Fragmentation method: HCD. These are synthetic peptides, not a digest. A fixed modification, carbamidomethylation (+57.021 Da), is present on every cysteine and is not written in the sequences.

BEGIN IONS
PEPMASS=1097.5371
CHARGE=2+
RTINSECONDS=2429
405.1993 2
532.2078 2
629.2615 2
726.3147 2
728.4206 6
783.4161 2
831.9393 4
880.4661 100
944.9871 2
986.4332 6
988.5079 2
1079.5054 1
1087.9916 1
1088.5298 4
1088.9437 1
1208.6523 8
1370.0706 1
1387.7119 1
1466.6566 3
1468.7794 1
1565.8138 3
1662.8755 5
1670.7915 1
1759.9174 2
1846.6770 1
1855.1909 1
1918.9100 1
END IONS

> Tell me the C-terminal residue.
Lysine [K].

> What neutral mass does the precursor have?
2193.060 Da, which is the difference m/z − 1.00728 multiplied by 2.

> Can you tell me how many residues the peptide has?
A total of 21 residues.

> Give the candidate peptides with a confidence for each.
MSSEPPPPYPGGPTAPLLEEK
Confidence: secure

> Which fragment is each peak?
y3 = 405.20 | b5 = 532.21 | b6 = 629.26 | b7 = 726.31 | y6 = 728.42 | y15++ = 783.42 | y16++ = 831.94 | y17++ = 880.47 | y18++ = 944.99 | b9 = 986.43 | y19++ = 988.51 | parent-H2O++ = 1088.53 | y12 = 1208.65 | b15 = 1466.66 | y14 = 1468.78 | y15 = 1565.81 | y16 = 1662.88 | y17 = 1759.92 | b19 = 1918.91

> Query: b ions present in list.
b5, b6, b7, b9, b15 and b19.

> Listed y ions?
y3, y6, y12, y14, y15, y16, y17, y18 and y19.